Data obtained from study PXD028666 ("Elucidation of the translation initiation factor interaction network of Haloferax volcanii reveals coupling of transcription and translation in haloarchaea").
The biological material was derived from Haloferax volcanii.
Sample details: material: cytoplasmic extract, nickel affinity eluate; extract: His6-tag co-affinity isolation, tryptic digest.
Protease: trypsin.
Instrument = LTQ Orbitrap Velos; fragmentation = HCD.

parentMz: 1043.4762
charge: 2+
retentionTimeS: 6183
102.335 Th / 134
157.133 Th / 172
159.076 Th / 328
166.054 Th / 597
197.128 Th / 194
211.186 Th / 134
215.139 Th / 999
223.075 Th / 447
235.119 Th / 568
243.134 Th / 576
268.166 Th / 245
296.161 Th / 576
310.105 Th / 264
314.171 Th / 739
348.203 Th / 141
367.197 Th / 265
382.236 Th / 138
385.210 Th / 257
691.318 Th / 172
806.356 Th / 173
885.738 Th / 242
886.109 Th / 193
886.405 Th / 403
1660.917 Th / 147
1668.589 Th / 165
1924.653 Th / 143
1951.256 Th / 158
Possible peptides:
1. ELAAIDDVEPHLMVDGASGM(ox) | fairly confident, 90%
Modified residues: oxidation on M20
Molecular formula: C87H140N22O33S2
Ion assignments: 159.08 (y2-CH4SO), 166.05 (y1), 215.14 (a2), 223.08 (y2), 235.12 (int(PH)), 243.13 (b2), 296.16 (b3-H2O), 310.11 (y3), 314.17 (b3), 348.20 (int(PHL)), 367.20 (b4-H2O), 385.21 (b4)